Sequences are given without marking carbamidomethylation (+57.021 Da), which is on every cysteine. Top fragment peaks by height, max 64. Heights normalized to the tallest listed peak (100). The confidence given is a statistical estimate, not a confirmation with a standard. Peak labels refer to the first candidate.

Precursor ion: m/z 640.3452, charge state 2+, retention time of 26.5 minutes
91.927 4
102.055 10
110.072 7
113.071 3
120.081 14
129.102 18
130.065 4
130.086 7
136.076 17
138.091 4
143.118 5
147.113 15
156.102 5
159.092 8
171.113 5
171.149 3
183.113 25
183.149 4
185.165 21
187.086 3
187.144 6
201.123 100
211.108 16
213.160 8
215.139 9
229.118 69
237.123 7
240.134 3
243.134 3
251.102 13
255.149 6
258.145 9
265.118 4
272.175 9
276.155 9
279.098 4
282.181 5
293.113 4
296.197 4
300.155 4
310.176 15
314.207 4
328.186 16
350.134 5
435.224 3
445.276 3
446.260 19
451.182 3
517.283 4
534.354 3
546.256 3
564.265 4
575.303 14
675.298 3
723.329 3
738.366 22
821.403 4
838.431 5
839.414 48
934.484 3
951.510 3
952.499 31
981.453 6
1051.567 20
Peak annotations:
  147.113 y1
  276.155 y2
  446.260 y4
  575.303 y5
  738.366 y6
  839.414 y7
  952.499 y8
  1051.567 y9
  229.118 b2
  328.186 b3
  129.102 y1-H2O
  130.086 y1-NH3
  258.145 y2-H2O
  821.403 y7-H2O
  934.484 y8-H2O
  517.283 y9-H2O++
  211.108 b2-H2O
  310.176 b3-H2O
  102.055 a1
  201.123 a2
  143.118 internal GL-CO
  171.113 internal GL
  185.165 internal VL-CO
  187.144 internal LT-CO
  213.160 internal VL
  215.139 internal LT
  237.123 internal TY-CO
  243.134 internal LQ(deam)
  265.118 internal TY
  293.113 internal YE
  296.197 internal VLT-H2O
  300.155 internal EGL
  314.207 internal VLT
  350.134 internal YEG
  451.182 internal TYEG
  136.076 imm(Y)
Sequence: EVVLTYEGLQ(deam)K - secure
PTMs: deamidation on Q10 | Molecular formula: C58H94N12O20 | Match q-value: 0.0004 | Observed mass: 1278.676 Da | Order not fixed by the main ion series: E1-V2, G8-L9

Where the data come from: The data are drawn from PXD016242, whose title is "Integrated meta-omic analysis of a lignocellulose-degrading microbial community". The sample: organism: SEM1b microbial consortium (Ruminiclostridium thermocellum, Coprothermobacter proteolyticus, Methanothermobacter thermautotrophicus and others); material: cells from culture; medium: spruce cellulose medium; time: 13 h. The protease used was trypsin. Fragmentation: HCD; instrument: Q Exactive.